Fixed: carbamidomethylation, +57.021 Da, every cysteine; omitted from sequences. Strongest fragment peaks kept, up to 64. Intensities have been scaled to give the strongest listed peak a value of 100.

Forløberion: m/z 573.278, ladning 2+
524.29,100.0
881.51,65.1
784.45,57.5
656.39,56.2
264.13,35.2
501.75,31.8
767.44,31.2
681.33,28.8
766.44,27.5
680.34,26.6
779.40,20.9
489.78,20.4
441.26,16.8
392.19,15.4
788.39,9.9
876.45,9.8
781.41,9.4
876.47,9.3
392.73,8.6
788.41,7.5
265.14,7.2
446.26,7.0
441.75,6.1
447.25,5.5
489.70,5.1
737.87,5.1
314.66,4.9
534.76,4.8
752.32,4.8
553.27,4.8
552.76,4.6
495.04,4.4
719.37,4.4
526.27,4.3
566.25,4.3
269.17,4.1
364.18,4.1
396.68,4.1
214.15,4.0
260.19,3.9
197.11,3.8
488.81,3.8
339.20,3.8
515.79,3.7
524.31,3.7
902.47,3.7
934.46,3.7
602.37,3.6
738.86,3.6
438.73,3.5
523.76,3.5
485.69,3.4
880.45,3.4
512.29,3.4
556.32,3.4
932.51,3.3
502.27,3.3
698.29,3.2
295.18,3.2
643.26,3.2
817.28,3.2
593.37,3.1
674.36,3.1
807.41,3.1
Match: S(ph)PPQPLGELK - high, 99%
Mods: phosphorylation on S1
Calculated monoisotopic mass: 1144.5529 Da
Intensity explained: 60%
Bonds covered: 6 of 9
Source protein: Uncharacterized protein MISP3 (MISP3, Q96FF7)
Position in protein: 91-100
Protein's organism: Homo sapiens
Measured neutral mass: 1144.541 Da
Order taken from the database: P5-L6, G7-E8, L9-K10
Peak labels: y2 (260.19), y4 (446.26), y6 (656.39), y7 (784.45), y7++ (392.73), y8 (881.51), y8++ (441.26), y9++ (489.78), y7-H2O (766.44), y7-NH3 (767.44), b3-H3PO4 (264.13), b4-H3PO4 (392.19), b8-H3PO4 (788.39), precursor-H3PO4++ (524.29), internal QPL (339.20)

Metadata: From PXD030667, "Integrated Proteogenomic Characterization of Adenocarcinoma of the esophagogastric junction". Organism: Homo sapiens. Enzyme used for proteolysis: trypsin. Instrument: autoflex.